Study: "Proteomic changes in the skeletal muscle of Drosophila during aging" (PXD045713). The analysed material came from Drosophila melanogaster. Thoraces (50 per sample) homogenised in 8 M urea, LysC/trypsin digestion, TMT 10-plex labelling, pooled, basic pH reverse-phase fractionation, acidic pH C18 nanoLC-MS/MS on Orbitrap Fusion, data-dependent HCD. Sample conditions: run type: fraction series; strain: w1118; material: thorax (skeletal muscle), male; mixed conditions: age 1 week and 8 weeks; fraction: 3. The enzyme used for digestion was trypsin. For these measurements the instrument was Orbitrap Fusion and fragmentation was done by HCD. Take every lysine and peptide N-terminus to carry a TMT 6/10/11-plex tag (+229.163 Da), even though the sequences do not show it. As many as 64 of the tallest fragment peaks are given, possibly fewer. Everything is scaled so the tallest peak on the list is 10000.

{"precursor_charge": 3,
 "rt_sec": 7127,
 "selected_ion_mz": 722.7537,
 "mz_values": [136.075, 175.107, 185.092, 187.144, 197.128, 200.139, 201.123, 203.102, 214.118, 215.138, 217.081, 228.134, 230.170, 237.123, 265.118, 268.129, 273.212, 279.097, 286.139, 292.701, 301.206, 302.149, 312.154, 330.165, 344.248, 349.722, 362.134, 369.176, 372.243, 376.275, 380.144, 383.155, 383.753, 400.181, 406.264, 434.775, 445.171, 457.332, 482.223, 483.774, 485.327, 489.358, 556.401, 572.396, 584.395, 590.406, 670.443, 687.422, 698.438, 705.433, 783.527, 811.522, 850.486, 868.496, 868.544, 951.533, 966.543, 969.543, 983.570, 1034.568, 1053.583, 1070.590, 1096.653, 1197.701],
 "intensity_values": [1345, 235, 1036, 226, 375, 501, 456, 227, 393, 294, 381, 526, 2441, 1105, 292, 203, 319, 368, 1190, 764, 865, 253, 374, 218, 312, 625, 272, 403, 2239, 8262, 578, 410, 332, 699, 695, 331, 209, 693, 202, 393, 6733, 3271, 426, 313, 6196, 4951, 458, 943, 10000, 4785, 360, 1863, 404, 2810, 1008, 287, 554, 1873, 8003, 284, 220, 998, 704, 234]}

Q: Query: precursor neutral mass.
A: The calculation (m/z − 1.00728) × 3 returns 2165.239 Da.

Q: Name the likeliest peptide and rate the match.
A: AALVNLGDLTTYDTIK (99%)

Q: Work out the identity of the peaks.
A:
136.075: immonium Y
175.107: internal TT-CO
185.092: internal TT-H2O
187.144: internal LT-CO
197.128: internal LT-H2O
200.139: internal NL-CO
203.102: internal TT
214.118: internal VN
215.138: internal LT
217.081: internal DT
228.134: internal NL
230.170: tag ion
237.123: internal TY-CO
265.118: internal TY
273.212: a1
279.097: internal YD
286.139: internal LGD
301.206: b1
312.154: internal DLT-H2O
330.165: internal DLT
344.248: a2
362.134: internal TYD-H2O
372.243: b2
376.275: y1
380.144: internal TYD
400.181: internal NLGD
457.332: a3
485.327: b3
489.358: y2
556.401: a4
572.396: y3-H2O
584.395: b4
590.406: y3
670.443: a5
687.422: y4-H2O
698.438: b5
705.433: y4
783.527: a6
811.522: b6
850.486: y5-H2O
868.496: y5
868.544: b7
951.533: y6-H2O
966.543: b8-NH3
969.543: y6
983.570: b8
1070.590: y7
1096.653: b9
1197.701: b10

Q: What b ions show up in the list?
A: b1, b2, b3, b4, b5, b6, b7, b8, b9 and b10.

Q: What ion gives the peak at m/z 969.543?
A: The signal at m/z 969.543 is annotated y6: the last 6 residues (TYDTIK), charge 1+.